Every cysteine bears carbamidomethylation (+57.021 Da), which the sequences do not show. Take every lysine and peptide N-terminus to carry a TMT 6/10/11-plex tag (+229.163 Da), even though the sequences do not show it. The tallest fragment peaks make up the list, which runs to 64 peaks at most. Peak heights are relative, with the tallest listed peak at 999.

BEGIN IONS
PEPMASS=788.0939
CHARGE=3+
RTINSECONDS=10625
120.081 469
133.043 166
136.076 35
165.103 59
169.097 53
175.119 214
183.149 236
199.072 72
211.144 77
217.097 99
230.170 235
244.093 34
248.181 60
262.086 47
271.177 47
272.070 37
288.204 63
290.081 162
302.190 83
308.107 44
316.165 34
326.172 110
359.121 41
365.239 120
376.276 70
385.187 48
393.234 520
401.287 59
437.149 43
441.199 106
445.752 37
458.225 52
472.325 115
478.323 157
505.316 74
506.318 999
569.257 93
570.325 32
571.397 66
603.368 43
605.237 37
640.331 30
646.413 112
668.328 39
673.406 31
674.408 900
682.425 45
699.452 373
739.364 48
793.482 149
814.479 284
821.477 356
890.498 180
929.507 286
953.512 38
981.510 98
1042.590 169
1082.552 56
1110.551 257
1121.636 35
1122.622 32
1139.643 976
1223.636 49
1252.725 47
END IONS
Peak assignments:
y1 +R 175.12
y2 +L 288.20
y3 +L 401.29
y4 +A 472.33
y5 +V 571.40
y6 +Q 699.45
y7 +D 814.48
y8 +D 929.51
y9 +L 1042.59
y10 +P 1139.64
y10^2 570.33
y11 +L 1252.73
b1 +Y 393.23
b2 +I 506.32
b3 +P 603.37
b4 +A 674.41
b5 +F 821.48
b6 +C 981.51
b7 +E 1110.55
b8 +L 1223.64
y2-17 271.18
y6-17 682.43
y10-18 1121.64
y10-17 1122.62
a1 365.24
a2 478.32
a4 646.41
a5 793.48
a6 953.51
a7 1082.55
int(PA) 169.10
int(IP-28) 183.15
int(IP) 211.14
int(DQ) 244.09
int(CE-28) 262.09
int(CE-18) 272.07
int(CE) 290.08
int(FC) 308.11
int(PAF) 316.17
int(PLD) 326.17
int(DDQ) 359.12
int(FCE) 437.15
int(PLDD) 441.20
int(PLDDQ) 569.26
int(PAFCE) 605.24
int(PLDDQV) 668.33
F immonium 120.08
C(cam) immonium 133.04
Y immonium 136.08
tag ion 230.17
ID: YIPAFCELPLDDQVALLR, firm, 99%
Mods: only the fixed ones
Molecular formula: C106[13C]4H173N24[15N]O30S
Precursor error: -0.3 ppm
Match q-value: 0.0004

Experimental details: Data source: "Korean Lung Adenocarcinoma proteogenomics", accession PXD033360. This sample is of Homo sapiens origin. The sample: material: lung tissue; clinical group: never-smoker lung adenocarcinoma without EGFR or ALK alteration; extract: tryptic peptides, high-pH reversed-phase fraction, global proteome; fraction: 2. The proteins were cleaved with trypsin. Setup: Q Exactive, HCD.